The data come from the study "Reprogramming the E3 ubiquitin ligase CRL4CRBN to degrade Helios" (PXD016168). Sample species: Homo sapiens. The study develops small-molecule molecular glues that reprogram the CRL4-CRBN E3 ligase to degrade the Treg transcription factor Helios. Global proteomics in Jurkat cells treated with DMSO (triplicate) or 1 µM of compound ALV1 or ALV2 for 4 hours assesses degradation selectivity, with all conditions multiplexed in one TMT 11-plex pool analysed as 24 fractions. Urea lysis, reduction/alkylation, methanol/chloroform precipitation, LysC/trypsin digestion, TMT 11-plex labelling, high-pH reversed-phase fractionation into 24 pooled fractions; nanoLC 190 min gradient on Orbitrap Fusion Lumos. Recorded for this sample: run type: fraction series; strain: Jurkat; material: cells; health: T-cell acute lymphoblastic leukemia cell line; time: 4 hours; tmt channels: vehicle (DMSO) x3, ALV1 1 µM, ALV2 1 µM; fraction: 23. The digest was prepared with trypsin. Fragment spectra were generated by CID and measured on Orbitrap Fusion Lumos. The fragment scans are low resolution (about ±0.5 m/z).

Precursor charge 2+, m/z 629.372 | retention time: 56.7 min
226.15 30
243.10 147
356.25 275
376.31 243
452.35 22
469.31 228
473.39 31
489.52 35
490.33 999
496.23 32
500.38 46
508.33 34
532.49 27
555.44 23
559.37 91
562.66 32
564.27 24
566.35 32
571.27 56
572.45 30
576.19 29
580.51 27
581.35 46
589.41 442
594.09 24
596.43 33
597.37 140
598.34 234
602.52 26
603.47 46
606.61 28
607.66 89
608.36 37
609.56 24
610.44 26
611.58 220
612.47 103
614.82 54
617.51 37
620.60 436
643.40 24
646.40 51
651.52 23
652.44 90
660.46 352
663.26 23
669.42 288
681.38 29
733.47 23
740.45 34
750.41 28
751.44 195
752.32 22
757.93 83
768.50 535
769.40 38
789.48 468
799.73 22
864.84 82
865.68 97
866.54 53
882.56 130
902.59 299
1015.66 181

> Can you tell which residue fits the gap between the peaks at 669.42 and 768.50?
The interval measures 99.08 and matches valine (V), residue mass 99.07.

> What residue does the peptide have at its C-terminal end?
K, lysine.

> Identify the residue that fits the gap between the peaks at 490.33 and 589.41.
A difference of 99.08 is observed; it matches valine (V), residue mass 99.07.

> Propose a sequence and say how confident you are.
#1 NQLLEAVNK(+229.16) - 99%

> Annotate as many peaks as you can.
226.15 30 b2-17
243.10 147 b2
356.25 275 b3
376.31 243 y1
452.35 22 none
469.31 228 b4
473.39 31 y2-17
489.52 35 none
490.33 999 y2
496.23 32 none
500.38 46 none
508.33 34 y7^2
532.49 27 none
555.44 23 none
559.37 91 none
562.66 32 none
564.27 24 none
566.35 32 none
571.27 56 none
572.45 30 none
576.19 29 none
580.51 27 none
581.35 46 b5-17
589.41 442 y3
594.09 24 none
596.43 33 none
597.37 140 none
598.34 234 b5
602.52 26 none
603.47 46 none
606.61 28 none
607.66 89 none
608.36 37 none
609.56 24 none
610.44 26 none
611.58 220 none
612.47 103 none
614.82 54 none
617.51 37 none
620.60 436 prec-18^2
643.40 24 y4-17
646.40 51 none
651.52 23 none
652.44 90 b6-17
660.46 352 y4
663.26 23 none
669.42 288 b6
681.38 29 none
733.47 23 none
740.45 34 a7
750.41 28 b7-18
751.44 195 b7-17
752.32 22 b7-17 M+1
757.93 83 none
768.50 535 b7
769.40 38 b7 M+1
789.48 468 y5
799.73 22 none
864.84 82 none
865.68 97 none
866.54 53 none
882.56 130 b8
902.59 299 y6
1015.66 181 y7

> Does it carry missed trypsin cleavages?
Count: 0.

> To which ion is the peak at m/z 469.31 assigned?
Ion: b4. m/z: 469.31. Corresponds to the first 4 residues (NQLL), charge 1+.